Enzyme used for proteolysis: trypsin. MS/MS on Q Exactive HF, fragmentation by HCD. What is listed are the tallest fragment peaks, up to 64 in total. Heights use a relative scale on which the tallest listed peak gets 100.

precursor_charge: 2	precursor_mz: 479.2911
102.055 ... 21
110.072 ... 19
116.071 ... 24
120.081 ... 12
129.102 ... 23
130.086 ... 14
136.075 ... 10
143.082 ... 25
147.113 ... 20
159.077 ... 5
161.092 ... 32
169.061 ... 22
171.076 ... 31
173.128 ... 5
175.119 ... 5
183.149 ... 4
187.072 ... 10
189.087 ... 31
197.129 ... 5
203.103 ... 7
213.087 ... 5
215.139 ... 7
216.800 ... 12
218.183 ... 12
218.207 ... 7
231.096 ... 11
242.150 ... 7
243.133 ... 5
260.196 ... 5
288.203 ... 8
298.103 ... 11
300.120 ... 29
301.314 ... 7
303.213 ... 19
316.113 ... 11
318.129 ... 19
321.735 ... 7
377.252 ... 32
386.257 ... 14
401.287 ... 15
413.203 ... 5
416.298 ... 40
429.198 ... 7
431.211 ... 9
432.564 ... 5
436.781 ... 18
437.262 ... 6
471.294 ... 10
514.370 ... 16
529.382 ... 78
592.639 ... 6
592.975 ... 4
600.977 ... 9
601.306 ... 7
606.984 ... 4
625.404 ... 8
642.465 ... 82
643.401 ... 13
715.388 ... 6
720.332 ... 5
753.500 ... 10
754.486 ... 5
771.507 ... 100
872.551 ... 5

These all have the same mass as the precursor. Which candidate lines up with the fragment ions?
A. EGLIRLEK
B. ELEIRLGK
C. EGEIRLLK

C, namely EGEIRLLK.

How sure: highly likely, 90%
Other possibilities: EGEILRLK [less likely, 10%]
Interpreted peaks (best match): 771.507: y6+, 642.465: y5+, 529.382: y4+, 377.252: y6-H2O++, 129.102: y1-H2O+, 169.061: b2-H2O+, 102.055: a1+, 147.113: y1+, 386.257: y6++, 130.086: y1-NH3+, 316.113: b3+, 298.103: b3-H2O+, 187.072: b2+, 753.500: y6-H2O+, 215.139: EI-CO internal, 429.198: b4+, 321.735: y5++, 243.133: EI internal, 754.486: y6-NH3+, 159.077: a2+, 260.196: y2+